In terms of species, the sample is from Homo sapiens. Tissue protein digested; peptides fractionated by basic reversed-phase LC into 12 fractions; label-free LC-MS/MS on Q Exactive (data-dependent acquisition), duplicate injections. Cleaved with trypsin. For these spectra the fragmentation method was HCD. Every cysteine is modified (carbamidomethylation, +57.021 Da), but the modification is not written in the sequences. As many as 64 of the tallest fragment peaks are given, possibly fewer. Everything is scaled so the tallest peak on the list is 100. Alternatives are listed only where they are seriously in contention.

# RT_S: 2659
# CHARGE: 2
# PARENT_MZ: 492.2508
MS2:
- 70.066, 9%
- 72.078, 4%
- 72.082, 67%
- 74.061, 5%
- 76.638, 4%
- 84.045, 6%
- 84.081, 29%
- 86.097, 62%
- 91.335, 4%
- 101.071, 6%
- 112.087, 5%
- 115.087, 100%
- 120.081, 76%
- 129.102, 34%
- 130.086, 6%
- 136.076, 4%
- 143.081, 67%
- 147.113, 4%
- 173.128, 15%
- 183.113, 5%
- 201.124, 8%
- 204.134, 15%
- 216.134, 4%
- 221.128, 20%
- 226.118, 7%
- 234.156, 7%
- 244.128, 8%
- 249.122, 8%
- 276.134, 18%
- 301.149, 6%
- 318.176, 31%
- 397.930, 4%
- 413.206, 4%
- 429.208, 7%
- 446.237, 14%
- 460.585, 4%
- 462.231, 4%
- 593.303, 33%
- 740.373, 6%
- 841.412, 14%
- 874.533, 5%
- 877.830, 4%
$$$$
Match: [Carbamyl]-VTFFQNGK
Confidence: 0.99
Not ruled out: none found
Mods: carbamylation on the N-terminus; Chemical formula: C45H66N12O13; Calculated monoisotopic mass: 982.4872 Da; Intensity explained: 79%; Precursor neutral mass: 982.487 Da; Order not shown by the fragments: none
Assignments: [(147.113, "y(1)"), (204.134, "y(2)"), (318.176, "y(3)"), (446.237, "y(4)"), (593.303, "y(5)"), (740.373, "y(6)"), (841.412, "y(7)"), (143.081, "b(1)"), (244.128, "b(2)"), (129.102, "y(1)-H2O"), (130.086, "y(1)-NH3"), (301.149, "y(3)-NH3"), (429.208, "y(4)-NH3"), (226.118, "b(2)-H2O"), (115.087, "a(1)"), (216.134, "a(2)"), (221.128, "internal TF-CO"), (249.122, "internal TF"), (276.134, "internal FQ"), (72.082, "immonium V"), (74.061, "immonium T"), (84.045, "immonium Q-NH3"), (84.081, "immonium K-NH3"), (101.071, "immonium Q"), (120.081, "immonium F")]